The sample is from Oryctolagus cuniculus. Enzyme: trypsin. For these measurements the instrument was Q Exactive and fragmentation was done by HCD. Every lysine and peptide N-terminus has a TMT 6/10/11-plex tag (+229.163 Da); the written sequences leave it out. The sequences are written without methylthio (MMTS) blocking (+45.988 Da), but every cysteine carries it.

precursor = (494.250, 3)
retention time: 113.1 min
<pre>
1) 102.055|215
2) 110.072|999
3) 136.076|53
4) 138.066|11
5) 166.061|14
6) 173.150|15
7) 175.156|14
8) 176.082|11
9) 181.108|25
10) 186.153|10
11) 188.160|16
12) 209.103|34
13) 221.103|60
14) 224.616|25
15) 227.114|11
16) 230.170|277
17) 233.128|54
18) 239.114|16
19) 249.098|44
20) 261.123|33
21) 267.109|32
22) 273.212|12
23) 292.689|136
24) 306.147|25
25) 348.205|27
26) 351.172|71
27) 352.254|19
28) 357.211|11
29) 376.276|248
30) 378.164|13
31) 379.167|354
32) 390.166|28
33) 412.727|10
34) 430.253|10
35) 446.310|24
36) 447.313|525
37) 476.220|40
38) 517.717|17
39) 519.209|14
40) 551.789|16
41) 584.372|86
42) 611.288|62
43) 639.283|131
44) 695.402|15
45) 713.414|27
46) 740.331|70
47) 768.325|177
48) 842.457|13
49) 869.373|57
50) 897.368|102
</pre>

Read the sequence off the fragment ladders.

A precursor at m/z 494.250 with charge 3+ means a neutral mass of 1479.728 Da.

y series, read from the C-terminus, beginning at water plus a proton (19.018):
y1 376.276: +357.258 = K(+229.16)
y2 447.313: +71.037 = A
y3 584.372: +137.059 = H
y4 713.414: +129.042 = E
y5 842.457: +129.043 = E
Spacing between the final y ion and MH+: 638.28 = an open gap

With a proton (1.007) as the starting point, the b ladder from the N-terminus reads:
b1 379.167: +378.160 = C(+45.99) with the terminal +229.16
b2 476.220: +97.053 = P
b3 639.283: +163.063 = Y
b4 768.325: +129.042 = E
b5 897.368: +129.043 = E
Between the last b ion and the whole peptide (MH+ - H2O): 565.36 = an open gap

So the match is CPYEEHAK, and its mass works out to 1479.726 Da.

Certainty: very strong, 99%
Matched peaks: y1 +K 376.276, y2 +A 447.313, y3 +H 584.372, y3^2 292.689, y4 +E 713.414, y4^2 357.211, y5 +E 842.457, y7^2 +PY 551.789, b1 +C 379.167, b2 +P 476.220, b3 +Y 639.283, b4 +E 768.325, b5 +E 897.368, b6^2 +H 517.717, y4-H2O 695.402, y4-H2O^2 348.205, y5-H2O^2 412.727, a1 351.172, a3 611.288, a4 740.331, a5 869.373, internal HA-CO 181.108, internal HA 209.103, internal PY-CO 233.128, internal EH-CO 239.114, internal EH-H2O 249.098, internal PY 261.123, internal EH 267.109, internal PYE 390.166, internal PYEE 519.209, Imm-E 102.055, Imm-H 110.072, Imm-Y 136.076, cleaved tag 230.170